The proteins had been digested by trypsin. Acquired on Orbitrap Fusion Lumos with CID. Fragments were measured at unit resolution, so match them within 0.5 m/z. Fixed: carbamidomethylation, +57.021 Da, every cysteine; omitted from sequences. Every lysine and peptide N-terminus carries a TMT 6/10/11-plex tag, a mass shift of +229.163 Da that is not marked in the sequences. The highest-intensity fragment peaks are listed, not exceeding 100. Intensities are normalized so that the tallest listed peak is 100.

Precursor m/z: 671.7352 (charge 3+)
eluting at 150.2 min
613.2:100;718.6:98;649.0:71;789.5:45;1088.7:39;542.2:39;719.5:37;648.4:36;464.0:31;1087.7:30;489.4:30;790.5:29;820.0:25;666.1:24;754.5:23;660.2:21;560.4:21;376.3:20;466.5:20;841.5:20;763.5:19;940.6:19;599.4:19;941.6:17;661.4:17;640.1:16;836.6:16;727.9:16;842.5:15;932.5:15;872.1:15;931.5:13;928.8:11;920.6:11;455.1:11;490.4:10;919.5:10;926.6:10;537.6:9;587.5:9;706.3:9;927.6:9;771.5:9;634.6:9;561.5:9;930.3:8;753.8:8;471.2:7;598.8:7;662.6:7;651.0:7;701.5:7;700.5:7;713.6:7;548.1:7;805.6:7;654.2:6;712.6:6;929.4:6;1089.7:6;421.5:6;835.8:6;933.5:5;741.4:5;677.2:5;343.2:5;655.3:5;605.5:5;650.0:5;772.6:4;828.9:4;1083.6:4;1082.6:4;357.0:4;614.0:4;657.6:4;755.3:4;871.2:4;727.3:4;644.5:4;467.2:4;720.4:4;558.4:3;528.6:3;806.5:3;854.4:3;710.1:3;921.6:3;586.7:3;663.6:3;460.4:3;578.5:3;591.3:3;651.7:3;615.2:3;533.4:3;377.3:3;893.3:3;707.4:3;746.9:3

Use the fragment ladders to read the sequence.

Given a precursor m/z of 671.7352 and a charge of 3+, the neutral mass equals 2012.184 Da.

y ions in order from the C-terminus, measured from water plus a proton (19.018):
y1 376.3: +357.3 = K(+229.16)
y2 489.4: +113.1 = L/I
y3 560.4: +71.0 = A
y5 718.6: +158.2 = perhaps A + S, or G + T (order unknown)
y6 789.5: +70.9 = A
y7 926.6: +137.1 = H
Spacing between the final y ion and MH+: 1086.6 = a gap that this step does not resolve

b series, N-terminal residue first, counted from a proton (1.007):
b? 599.4: +598.4 = a gap that this step does not resolve
b? 712.6: +113.2 = L/I
b? 841.5: +128.9 = E
b? 940.6: +99.1 = V
b? 1087.7: +147.1 = F

Sequence with mass gaps: {598.4}LEVFHA{158.2}ALK. Read L as L or I.

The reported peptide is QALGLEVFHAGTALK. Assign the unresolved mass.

598.4 Da is [+229.1629]-QALG, whose residues add up to 598.364.
158.2 Da is GT, whose residues add up to 158.069.
Total: 2012.182 Da calculated, 2012.184 Da from the precursor.

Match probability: 0.99
Interpreted peaks: 376.3: y1, 377.3: y1 isotope, 464.0: y7++, 489.4: y2, 490.4: y2 isotope, 537.6: y8++, 560.4: y3, 561.5: y3 isotope, 599.4: b4, 613.2: b9++, 648.4: b10++, 700.5: y5-H2O, 701.5: y5-NH3, 712.6: b5, 718.6: y5, 719.5: y5 isotope, 771.5: y6-H2O, 789.5: y6, 790.5: y6 isotope, 841.5: b6, 926.6: y7, 940.6: b7, 1087.7: b8